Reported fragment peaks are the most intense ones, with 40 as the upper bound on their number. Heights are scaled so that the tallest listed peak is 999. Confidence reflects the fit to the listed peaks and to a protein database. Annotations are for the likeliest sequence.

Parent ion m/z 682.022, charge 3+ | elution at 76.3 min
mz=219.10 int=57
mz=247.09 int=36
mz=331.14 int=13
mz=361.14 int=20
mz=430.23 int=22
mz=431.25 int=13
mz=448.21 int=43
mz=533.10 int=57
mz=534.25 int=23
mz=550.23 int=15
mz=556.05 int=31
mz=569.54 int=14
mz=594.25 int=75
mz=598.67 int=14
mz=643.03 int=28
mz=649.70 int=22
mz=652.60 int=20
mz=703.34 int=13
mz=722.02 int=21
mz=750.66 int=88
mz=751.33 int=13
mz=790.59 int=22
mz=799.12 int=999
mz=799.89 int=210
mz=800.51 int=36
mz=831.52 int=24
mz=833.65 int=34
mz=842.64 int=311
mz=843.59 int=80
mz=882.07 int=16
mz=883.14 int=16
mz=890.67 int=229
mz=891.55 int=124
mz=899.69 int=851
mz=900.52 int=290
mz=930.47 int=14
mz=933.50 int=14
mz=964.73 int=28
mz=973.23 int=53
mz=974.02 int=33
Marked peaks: {"799.12": "y14²⁺", "899.69": "y16²⁺", "842.64": "y15²⁺", "890.67": "y16-H2O²⁺", "750.66": "y13²⁺", "533.10": "y14³⁺", "219.10": "a2", "973.23": "y17²⁺", "448.21": "b4", "247.09": "b2", "833.65": "y15-H2O²⁺", "831.52": "y7", "430.23": "b4-H2O", "722.02": "y12²⁺"}
Putative peptide: VFNSPGVFEHVQSIEINK (99%)
Monoisotopic mass: 2043.0425 Da
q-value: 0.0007
Protein match: 5'-nucleotidase (ushA, Q5ZZQ6)
Residues: 453-470
Taxon: Mesomycoplasma hyopneumoniae
Precursor neutral mass: 2043.044 Da
Order taken from the database: V7-V11, Q12-K18

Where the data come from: The study's record names Mesomycoplasma hyopneumoniae 232 and Mycoplasma feriruminatoris. Digestion: trypsin. Instrument: LTQ Orbitrap Velos (fragmentation by CID). Fragment m/z values are accurate only to about 0.5.